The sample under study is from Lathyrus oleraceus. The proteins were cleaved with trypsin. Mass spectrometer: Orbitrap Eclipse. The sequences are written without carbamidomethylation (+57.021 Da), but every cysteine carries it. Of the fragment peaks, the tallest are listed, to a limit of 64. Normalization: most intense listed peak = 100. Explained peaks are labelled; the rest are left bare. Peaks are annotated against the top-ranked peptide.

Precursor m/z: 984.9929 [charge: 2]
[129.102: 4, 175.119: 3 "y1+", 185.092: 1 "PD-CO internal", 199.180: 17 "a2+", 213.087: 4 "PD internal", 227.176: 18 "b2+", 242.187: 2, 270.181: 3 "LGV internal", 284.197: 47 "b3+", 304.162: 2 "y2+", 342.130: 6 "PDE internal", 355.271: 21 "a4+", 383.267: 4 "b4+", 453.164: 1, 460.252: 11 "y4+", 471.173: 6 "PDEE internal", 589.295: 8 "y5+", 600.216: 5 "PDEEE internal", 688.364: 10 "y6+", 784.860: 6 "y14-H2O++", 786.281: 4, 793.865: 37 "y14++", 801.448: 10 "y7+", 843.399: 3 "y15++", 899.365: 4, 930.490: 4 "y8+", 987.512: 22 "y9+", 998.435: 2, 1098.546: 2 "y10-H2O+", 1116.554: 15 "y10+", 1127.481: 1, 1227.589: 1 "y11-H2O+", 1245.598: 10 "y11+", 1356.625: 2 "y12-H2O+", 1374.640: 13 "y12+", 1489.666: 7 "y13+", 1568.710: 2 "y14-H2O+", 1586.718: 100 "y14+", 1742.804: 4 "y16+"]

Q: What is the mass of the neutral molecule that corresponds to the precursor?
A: By the relation M = (m/z − 1.00728) × 2, M is 1967.971 Da.

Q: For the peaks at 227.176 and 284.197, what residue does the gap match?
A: Measured gap 57.021 versus residue mass 57.021: a match to glycine (G).

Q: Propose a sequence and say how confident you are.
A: ILGVPDEEEGEIVEGVER, probability 99%

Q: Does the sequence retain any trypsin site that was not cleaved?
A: It has none.

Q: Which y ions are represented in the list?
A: y1, y2, y4, y5, y6, y7, y8, y9, y10, y11, y12, y13, y14, y15 and y16.

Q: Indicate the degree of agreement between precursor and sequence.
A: Against the calculated m/z of 984.9917, the error is +1.3 ppm.